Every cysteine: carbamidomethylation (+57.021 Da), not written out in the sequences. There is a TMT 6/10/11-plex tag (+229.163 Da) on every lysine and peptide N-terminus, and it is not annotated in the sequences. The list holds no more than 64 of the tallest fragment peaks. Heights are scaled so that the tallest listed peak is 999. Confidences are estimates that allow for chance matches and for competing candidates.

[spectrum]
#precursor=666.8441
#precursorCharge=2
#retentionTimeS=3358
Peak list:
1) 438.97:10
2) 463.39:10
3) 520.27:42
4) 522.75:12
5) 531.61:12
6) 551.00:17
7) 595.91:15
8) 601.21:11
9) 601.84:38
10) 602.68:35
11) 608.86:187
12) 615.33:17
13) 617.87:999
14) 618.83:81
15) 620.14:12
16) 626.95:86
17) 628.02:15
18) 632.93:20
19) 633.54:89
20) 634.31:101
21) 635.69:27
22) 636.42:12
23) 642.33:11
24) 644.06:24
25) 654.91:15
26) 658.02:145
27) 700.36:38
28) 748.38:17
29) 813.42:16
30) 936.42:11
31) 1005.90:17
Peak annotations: 520.27 (y3), 633.54 (y4), 700.36 (b4), 617.87 (prec-H3PO4++), 658.02 (prec-H2O++)
Best candidate: S(+79.97)TSDIGSK (fair) or STS(+79.97)DIGSK (speculative) or ST(+79.97)SDIGSK (speculative)

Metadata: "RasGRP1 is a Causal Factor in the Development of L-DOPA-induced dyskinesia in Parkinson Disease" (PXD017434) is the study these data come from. The sample under study is from Mus musculus. Sample conditions: material: striatum; treatment: L-DOPA; extract: phosphopeptide enrichment (Fe-NTA). enzyme=trypsin. For these measurements the instrument was Orbitrap Fusion and fragmentation was done by CID. Fragments were measured at unit resolution, so match them within 0.5 m/z.